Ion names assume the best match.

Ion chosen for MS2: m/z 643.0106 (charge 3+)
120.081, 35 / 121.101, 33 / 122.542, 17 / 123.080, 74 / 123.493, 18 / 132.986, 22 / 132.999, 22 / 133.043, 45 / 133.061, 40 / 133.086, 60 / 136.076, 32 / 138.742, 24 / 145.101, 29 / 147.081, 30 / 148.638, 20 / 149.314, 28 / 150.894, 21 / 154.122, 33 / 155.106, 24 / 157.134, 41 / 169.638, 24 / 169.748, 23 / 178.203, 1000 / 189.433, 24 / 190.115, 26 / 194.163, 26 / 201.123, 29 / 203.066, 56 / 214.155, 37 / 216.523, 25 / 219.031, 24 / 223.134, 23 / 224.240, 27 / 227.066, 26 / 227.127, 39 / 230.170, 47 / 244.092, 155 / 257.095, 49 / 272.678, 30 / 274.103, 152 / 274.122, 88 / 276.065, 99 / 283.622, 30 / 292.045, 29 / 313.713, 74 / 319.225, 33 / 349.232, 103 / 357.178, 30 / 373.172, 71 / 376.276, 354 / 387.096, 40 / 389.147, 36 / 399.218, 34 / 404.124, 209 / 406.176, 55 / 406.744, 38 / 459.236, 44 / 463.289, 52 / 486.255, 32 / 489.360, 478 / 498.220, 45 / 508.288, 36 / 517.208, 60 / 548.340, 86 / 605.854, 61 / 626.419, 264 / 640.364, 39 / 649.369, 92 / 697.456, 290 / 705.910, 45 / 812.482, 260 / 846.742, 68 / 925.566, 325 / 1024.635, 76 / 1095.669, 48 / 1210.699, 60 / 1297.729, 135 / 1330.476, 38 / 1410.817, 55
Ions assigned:
376.276  y1
489.360  y2
626.419  y3
313.713  y3++
697.456  y4
349.232  y4++
812.482  y5
406.744  y5++
925.566  y6
463.289  y6++
1024.635  y7
1095.669  y8
548.340  y8++
1210.699  y9
605.854  y9++
1297.729  y10
649.369  y10++
1410.817  y11
705.910  y11++
274.122  b2
389.147  b3
517.208  b4
640.364  y10-H2O++
201.123  internal IS
203.066  internal SD
244.092  internal DQ
274.103  internal SDA
276.065  internal C[+57.0215]D
357.178  internal DQI
373.172  internal SDAV
404.124  internal C[+57.0215]DQ
133.043  imm(C(cam))
230.170  whole tag
Match: IC[+57.0215]DQISDAVLDAHLK[+229.1629]
Estimated confidence: 0.99
Modified residues: carbamidomethylation on C2 and a TMT 6/10/11-plex tag on K15 | Calculated monoisotopic mass: 1926.0084 Da | Explained intensity: 62% | Bonds covered: 13 of 14 | Protein: S-adenosylmethionine synthase isoform type-1 (Mat1a, Q91X83) | Organism: Mus musculus | Precursor neutral mass: 1926.010 Da

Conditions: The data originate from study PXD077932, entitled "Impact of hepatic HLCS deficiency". The biological material was derived from Mus musculus. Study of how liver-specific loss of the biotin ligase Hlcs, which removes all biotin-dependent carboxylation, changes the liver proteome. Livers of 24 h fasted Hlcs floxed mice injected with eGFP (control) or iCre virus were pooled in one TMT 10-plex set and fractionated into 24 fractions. Proteins were subjected to digestion with trypsin. How were the spectra acquired? On Orbitrap Fusion Lumos, using HCD.